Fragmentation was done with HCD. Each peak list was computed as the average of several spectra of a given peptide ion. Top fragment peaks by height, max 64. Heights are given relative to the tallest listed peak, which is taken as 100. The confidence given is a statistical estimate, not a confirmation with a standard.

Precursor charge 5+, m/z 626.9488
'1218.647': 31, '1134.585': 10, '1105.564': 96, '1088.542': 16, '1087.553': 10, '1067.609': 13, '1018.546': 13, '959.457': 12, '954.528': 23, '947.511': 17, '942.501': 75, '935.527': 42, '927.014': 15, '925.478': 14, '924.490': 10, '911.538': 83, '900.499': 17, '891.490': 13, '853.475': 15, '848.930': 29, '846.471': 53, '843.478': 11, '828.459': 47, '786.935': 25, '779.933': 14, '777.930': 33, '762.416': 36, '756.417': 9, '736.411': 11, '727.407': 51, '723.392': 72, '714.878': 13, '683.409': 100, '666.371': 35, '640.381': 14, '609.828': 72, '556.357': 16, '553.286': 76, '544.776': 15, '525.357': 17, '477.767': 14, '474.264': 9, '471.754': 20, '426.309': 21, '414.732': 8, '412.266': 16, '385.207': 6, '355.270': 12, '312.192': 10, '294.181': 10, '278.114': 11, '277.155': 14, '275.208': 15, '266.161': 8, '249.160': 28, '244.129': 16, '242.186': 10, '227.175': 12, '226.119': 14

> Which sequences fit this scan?
  KLLAEAGYTADKPLTINLLYNTSDLHKK (secure, 99%)

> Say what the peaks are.
b(7): 683.409
y(9): 1105.564
y(9)^2: 553.286
y(8): 942.501
y(10)^2: 609.828
y(12)^2: 723.392
b(8): 846.471
y(6): 727.407
y(7): 828.459
y(16)^2: 935.527
y(20)^3: 762.416
y(11)^2: 666.371
b(15)-H2O^2: 777.930
y(10): 1218.647
internal LY-CO: 249.160
b(15)^2: 786.935
b(4): 426.309
y(8)^2: 471.754
b(17)^2: 900.499
y(9)-NH3: 1088.542
y(3): 412.266
internal DK: 244.129
y(2): 275.208
y(9)-NH3^2: 544.776
y(16)-NH3^2: 927.014
y(8)-NH3: 925.478
y(13)^2: 779.933
y(5): 640.381
internal LY: 277.155
b(17)-H2O^2: 891.490
y(12)-NH3^2: 714.878
b(3): 355.270
internal LL: 227.175
internal YN: 278.114
b(16)^2: 843.478
b(14)^2: 736.411
internal PLT-H2O: 294.181
b(2): 242.186
internal PLT: 312.192
y(9)-H2O: 1087.553
y(8)-H2O: 924.490
b(9)^2: 474.264
y(7)^2: 414.732
internal HK: 266.161
internal LAEA: 385.207